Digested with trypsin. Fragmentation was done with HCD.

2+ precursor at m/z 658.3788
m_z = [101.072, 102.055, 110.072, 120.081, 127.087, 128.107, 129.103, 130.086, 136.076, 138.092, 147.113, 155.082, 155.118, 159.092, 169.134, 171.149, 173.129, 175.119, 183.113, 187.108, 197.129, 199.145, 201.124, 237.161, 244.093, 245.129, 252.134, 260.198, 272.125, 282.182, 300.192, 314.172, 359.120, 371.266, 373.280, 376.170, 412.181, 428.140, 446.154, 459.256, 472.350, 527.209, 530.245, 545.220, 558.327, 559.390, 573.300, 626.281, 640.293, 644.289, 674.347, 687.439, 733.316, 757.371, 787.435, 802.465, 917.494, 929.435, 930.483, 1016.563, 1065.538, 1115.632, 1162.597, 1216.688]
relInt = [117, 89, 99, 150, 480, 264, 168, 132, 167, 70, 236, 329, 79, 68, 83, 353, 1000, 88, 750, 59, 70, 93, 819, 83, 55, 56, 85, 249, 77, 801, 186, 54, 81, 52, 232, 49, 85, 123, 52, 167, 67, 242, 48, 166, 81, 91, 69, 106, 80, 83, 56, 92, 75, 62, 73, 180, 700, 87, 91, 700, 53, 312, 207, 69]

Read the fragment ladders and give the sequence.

For the precursor at m/z 658.3788 in charge state 2+, the neutral mass is 1314.743 Da.

y ions: C-terminus first, starting mass water plus a proton (19.018):
y1 147.113: +128.095 = K
y2 260.198: +113.085 = L/I
y3 373.280: +113.082 = L/I
y4 472.350: +99.070 = V
y6 687.439: +215.089 = tentatively N + T, or Q + S, order unknown
y7 802.465: +115.026 = D
y8 917.494: +115.029 = D
y9 1016.563: +99.069 = V
y10 1115.632: +99.069 = V
y11 1216.688: +101.056 = T
The whole peptide (MH+) lies 99.06 above the last y ion, matching V

Here is the b series, read from the N-terminus and starting from a proton (1.007):
b2 201.124: +200.117 = tentatively L/I + S, or T + V, order unknown
b3 300.192: +99.068 = V
b(n) 757.371: +457.179 = an open gap

Joining the ladders at b 757.371 and y 687.439: 128.05 = Q
Joining the ladders at b 757.371 and y 472.350: 87.04 = S

The peptide assignment is VTVVDDQSVILK, for which the calculated mass is 1314.739 Da. Note that the steps do not separate L from I.

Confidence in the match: 0.99
Marked peaks: 101.072 -> immonium Q | 129.103 -> y_1-H2O | 130.086 -> y_1-NH3 | 147.113 -> y_1 | 171.149 -> int. VV-CO | 173.129 -> a_2 | 183.113 -> b_2-H2O | 187.108 -> int. SV | 199.145 -> int. VV | 201.124 -> b_2 | 244.093 -> int. DQ | 260.198 -> y_2 | 282.182 -> b_3-H2O | 300.192 -> b_3 | 314.172 -> int. VVD | 359.120 -> int. DDQ | 373.280 -> y_3 | 446.154 -> int. DDQS | 459.256 -> y_8 2+ | 472.350 -> y_4 | 558.327 -> y_10 2+ | 687.439 -> y_6 | 757.371 -> b_7 | 802.465 -> y_7 | 917.494 -> y_8 | 1016.563 -> y_9 | 1115.632 -> y_10 | 1216.688 -> y_11
Probably co-isolated: GPPFMITNPNTK/2 at m/z 658.84, with 155.082 -> b_2 | 252.134 -> b_3 | 530.245 -> b_5 | 573.300 -> y_5 | 674.347 -> y_6 | 787.435 -> y_7 | 1065.538 -> y_9 | 1162.597 -> y_10